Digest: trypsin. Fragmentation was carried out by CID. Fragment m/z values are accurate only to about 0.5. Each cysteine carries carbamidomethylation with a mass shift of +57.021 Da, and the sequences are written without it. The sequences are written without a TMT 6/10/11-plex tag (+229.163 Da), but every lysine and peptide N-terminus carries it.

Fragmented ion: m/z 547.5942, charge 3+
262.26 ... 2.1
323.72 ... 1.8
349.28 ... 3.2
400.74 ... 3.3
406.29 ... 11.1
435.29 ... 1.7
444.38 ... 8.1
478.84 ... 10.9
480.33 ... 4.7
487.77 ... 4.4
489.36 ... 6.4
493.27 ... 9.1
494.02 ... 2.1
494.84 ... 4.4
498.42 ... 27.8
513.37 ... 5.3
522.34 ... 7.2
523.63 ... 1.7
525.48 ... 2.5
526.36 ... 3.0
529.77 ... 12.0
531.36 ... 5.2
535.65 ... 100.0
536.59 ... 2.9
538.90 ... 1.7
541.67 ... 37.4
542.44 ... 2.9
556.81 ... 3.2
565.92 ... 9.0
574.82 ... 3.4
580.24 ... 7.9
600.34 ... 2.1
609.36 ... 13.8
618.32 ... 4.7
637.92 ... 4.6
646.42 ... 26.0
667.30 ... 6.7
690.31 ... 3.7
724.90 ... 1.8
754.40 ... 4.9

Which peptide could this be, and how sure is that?
1) GGTGGSPGSSSSSGSSR - 99%

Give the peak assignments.
y2 262.26
y3 349.28
y4 406.29
y5 493.27
y6 580.24
y7 667.30
y8 754.40
y11++ 498.42
b6 646.42
b8++ 400.74
b9++ 444.38
b10++ 487.77
b12++ 574.82
b10-H2O++ 478.84
b11-H2O++ 522.34
b12-H2O++ 565.92
b13-H2O++ 609.36

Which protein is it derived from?
Protein phosphatase 1 regulatory subunit 14C (Ppp1r14c, Q8R4S0), residues 28 to 44.

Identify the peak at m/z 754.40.
At m/z 754.40: y8, corresponding to the last 8 residues (SSSSGSSR), charge 1+.

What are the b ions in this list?
b6, b8, b9, b10 and b12.